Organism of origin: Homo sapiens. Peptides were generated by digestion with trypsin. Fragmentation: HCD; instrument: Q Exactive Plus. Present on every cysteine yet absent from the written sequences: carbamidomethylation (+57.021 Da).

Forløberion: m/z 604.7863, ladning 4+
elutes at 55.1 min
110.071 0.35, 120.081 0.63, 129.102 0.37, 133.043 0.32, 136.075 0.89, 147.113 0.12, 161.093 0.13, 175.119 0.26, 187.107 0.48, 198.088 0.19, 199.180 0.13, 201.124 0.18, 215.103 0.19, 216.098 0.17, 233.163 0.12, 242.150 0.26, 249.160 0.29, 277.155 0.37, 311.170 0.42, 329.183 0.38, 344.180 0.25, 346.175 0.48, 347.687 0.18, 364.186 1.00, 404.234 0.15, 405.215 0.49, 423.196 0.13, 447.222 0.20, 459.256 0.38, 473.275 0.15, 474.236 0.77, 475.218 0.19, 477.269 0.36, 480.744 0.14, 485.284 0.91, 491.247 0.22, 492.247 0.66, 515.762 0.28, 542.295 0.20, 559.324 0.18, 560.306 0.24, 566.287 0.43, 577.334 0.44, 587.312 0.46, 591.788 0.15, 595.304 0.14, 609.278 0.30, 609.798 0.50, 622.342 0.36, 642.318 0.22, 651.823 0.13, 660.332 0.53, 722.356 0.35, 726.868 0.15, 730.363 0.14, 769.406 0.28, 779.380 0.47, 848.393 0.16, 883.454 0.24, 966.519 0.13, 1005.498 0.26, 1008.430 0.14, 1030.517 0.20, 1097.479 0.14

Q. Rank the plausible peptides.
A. DVAHWLGCSATSTFNFHPNVR, 0.99

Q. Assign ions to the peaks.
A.
  485.284 y(4)
  120.081 Imm-F
  660.332 y(11)^2
  609.798 y(10)^2
  187.107 a(2)
  779.380 b(7)
  566.287 y(9)^2
  311.170 int. PNV
  622.342 y(5)
  110.071 Imm-H
  722.356 b(6)
  133.043 Imm-C(cam)
  609.278 b(5)
  515.762 y(8)^2
  769.406 y(6)
  175.119 y(1)
  344.180 y(8)^3
  883.454 y(7)
  1030.517 y(8)
  215.103 b(2)
  730.363 y(13)-H2O^2
  1008.430 b(9)-H2O
  1097.479 b(10)
  651.823 y(11)-NH3^2
  423.196 b(4)